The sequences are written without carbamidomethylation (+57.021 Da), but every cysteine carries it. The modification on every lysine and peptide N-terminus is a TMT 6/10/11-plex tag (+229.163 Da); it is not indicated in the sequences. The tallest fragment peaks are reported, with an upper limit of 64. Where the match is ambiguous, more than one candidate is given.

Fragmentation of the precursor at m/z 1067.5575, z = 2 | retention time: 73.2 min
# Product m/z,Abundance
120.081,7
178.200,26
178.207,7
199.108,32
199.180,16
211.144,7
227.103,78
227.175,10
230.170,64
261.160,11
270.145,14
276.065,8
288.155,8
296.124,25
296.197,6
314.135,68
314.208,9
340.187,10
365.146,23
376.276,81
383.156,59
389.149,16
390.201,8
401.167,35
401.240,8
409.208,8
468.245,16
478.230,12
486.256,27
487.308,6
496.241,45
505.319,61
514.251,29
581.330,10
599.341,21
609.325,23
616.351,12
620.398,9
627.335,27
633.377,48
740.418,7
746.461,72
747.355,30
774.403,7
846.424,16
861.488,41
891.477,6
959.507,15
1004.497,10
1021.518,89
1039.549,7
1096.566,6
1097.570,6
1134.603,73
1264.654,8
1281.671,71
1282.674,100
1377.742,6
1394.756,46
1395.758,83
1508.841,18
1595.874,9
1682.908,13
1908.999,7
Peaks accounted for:
- y1 +K, 376.276
- y2 +E, 505.319
- y5 +AWE, 891.477
- b1 +C, 390.201
- b4 +IED, 747.355
- b5 +V, 846.424
- b6 +I, 959.507
- b7 +H, 1096.566
- y2-18, 487.308
- y3-18, 616.351
- y6-17, 1021.518
- imm F, 120.081
- cleaved tag, 230.170
- b7 iso1, 1097.570
Putative peptide: CIEDVIHFAWEEK
Confidence: 99%
Formula: C92[13C]8H150N20[15N]2O27S
Matched intensity: 23%
Bond coverage: 8 of 12
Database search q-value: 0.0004
Protein's organism: Mus musculus
Residues whose order the peaks leave open: I2-D4, A9-E11

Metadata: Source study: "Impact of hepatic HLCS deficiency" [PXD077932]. Sample organism: Mus musculus. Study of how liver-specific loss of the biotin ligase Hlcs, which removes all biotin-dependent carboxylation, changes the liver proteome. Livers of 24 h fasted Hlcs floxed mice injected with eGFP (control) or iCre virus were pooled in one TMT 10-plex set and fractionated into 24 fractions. Sample details: run type: fraction series; material: liver; genotype: Hlcs floxed; time: 24 h fasted; tmt mix: eGFP-injected control and iCre-injected Hlcs liver knockout; fraction: 6. The digest was prepared with trypsin. Recorded with HCD fragmentation (instrument: Orbitrap Fusion Lumos).